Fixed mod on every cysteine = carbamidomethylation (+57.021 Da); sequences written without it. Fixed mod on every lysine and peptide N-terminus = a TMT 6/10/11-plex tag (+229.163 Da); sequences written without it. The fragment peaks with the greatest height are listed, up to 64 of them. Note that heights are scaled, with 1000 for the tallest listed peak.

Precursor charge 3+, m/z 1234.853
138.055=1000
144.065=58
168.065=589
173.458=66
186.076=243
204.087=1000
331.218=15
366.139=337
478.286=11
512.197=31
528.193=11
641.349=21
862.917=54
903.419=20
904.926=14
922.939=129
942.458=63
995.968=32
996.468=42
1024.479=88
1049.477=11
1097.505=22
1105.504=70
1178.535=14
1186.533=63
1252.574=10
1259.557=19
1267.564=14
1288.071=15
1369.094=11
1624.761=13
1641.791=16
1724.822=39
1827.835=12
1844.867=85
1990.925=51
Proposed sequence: TFYWDFYTNR plus an N-glycan near 2061 Da; its composition is open
Match probability: 90%
What each peak is: 138.055 is HexNAc fragment; 144.065 is HexNAc fragment; 168.065 is HexNAc-2H2O; 186.076 is HexNAc-H2O; 204.087 is HexNAc; 331.218 is b1; 366.139 is HexHexNAc; 478.286 is b2; 512.197 is HexHexNAcFuc; 528.193 is Hex2HexNAc; 641.349 is b3; 922.939 is Y1^2; 942.458 is b5; 995.968 is Y1+Fuc^2; 996.468 is Y1+Fuc^2+i; 1024.479 is Y2^2; 1097.505 is Y2+Fuc^2; 1105.504 is Y3^2; 1186.533 is Y4^2; 1267.564 is Y5^2; 1641.791 is Y0; 1844.867 is Y1; 1990.925 is Y1+Fuc

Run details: The sample analysed here came from Homo sapiens. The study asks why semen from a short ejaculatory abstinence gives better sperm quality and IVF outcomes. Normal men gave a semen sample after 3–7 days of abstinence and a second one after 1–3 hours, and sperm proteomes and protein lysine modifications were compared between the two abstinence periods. The peptides result from digestion with trypsin. Spectra from Orbitrap Fusion, fragmentation method HCD.